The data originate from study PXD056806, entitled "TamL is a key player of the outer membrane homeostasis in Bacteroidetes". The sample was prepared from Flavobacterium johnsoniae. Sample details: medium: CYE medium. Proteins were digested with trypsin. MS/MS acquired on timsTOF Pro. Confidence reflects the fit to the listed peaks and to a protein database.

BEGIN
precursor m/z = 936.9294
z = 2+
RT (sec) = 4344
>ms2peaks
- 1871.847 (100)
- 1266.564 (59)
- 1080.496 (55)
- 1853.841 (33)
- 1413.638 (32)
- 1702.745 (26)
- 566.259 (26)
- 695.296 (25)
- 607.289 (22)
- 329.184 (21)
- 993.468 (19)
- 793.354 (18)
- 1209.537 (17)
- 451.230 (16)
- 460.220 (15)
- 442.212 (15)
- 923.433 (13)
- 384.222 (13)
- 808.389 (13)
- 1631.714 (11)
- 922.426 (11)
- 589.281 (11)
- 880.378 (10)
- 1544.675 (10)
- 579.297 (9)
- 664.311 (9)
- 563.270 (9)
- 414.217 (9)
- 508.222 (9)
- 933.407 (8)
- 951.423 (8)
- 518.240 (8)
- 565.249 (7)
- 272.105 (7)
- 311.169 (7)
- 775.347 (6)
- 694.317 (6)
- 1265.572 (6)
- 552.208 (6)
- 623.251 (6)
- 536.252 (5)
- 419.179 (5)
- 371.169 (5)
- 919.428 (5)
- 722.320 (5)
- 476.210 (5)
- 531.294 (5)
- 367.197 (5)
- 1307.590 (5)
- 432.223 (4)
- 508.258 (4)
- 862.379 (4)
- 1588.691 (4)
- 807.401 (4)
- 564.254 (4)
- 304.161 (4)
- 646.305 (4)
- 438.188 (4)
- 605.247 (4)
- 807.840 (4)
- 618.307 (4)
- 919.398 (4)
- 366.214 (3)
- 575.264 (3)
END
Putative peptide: AVASMFGESANLQ[+0.9840]DFER (prob. 0.80); alternatively AVASMFGESAN[+0.9840]LQDFER (prob. 0.15)
Positional isomers that this scan does not fully resolve.
Source protein: DUF3300 domain-containing protein (SAMN05444388_102334, A0A1M5J0N9)
Observed mass: 1871.844 Da
Annotation for the first candidate: y11 at 1266.564, y9 at 1080.496, y12 at 1413.638, y15 at 1702.745, y4 at 566.259, y5 at 695.296, b6 at 607.289, b4 at 329.184, y8 at 993.468, b8 at 793.354, y10 at 1209.537, y3 at 451.230, b5 at 460.220, b5-H2O at 442.212, a10 at 923.433, y6 at 808.389, y14 at 1631.714, y7 at 922.426, b6-H2O at 589.281, b9 at 880.378, y13 at 1544.675, a6 at 579.297, b7 at 664.311, b10-H2O at 933.407, b10 at 951.423, b4-H2O at 311.169, b8-H2O at 775.347, b13 at 1307.590, b9-H2O at 862.379, y2 at 304.161, b7-H2O at 646.305, y14-NH3²⁺ at 807.840